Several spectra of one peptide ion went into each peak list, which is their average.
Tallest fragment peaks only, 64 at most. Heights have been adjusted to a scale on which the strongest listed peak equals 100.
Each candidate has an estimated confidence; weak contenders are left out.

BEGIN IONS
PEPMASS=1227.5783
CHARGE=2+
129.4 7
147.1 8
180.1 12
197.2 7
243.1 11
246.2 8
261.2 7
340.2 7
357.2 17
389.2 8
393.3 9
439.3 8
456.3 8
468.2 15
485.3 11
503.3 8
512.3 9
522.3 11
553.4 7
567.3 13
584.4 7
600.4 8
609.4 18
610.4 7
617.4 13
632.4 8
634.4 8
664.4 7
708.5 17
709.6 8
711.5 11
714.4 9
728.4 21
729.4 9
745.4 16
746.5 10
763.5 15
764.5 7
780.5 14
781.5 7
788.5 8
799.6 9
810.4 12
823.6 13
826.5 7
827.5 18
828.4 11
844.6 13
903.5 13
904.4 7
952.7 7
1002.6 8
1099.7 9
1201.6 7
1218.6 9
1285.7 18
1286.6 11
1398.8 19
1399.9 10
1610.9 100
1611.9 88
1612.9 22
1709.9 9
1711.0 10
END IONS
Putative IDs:
  LM[Oxidation]QNNQVPDLGEFEDVSEFVK (0.99)
Calculated mass: 2453.1421 Da
Order not fixed by the main ion series: L1-M2, P8-D9, G11-E12
Annotation: 147.1 is y1, 246.2 is y2, 393.3 is y3, 522.3 is y4, 609.4 is y5, 708.5 is y6, 823.6 is y7, 952.7 is y8, 1099.7 is y9, 1285.7 is y11, 1398.8 is y12, 1610.9 is y14, 1709.9 is y15, 261.2 is b2, 389.2 is b3, 503.3 is b4, 617.4 is b5, 745.4 is b6, 844.6 is b7, 634.4 is y11-H2O(2+), 243.1 is b2-H2O, 485.3 is b4-H2O, 600.4 is b5-NH3, 728.4 is b6-NH3, 826.5 is b7-H2O, 827.5 is b7-NH3, 1218.6 is precursor-H2O(2+), 610.4 is y5+i, 709.6 is y6+i, 729.4 is b6-NH3+i, 746.5 is b6+i, 828.4 is b7-NH3+i, 1286.6 is y11+i, 1399.9 is y12+i, 1611.9 is y14+i, 1711.0 is y15+i

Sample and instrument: The analysed material came from Zea mays. Peptide fragmentation: HCD. Fragment m/z values are accurate only to about 0.5.